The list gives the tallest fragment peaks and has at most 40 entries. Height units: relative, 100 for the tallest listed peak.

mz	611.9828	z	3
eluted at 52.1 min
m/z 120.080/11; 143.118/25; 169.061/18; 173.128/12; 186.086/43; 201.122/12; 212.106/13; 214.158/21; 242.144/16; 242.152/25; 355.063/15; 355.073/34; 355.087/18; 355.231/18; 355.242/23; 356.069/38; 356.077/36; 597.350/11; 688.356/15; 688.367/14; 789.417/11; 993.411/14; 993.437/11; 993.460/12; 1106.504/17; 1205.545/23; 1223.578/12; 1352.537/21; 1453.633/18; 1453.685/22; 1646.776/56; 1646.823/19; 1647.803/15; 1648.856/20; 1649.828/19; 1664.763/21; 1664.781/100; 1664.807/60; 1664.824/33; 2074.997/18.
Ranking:
1) GQPATFSIAATTGAAIDGGK: 60%
2) anything else: 40%
Precursor neutral mass: 1832.927 Da
Fragment annotation: 120.080 -> imm. F, 169.061 -> b2-NH3, 186.086 -> b2, 688.367 -> y8, 789.417 -> y9, 1648.856 -> y18

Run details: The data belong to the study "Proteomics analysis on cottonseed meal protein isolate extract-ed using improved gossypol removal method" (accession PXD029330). This sample is of Gossypium hirsutum origin. Experimental condition: material: cottonseed meal protein isolate; treatment: gossypol removal (phosphoric acid in ethanol). Protease for the digest: trypsin. MS used: TripleTOF 6600.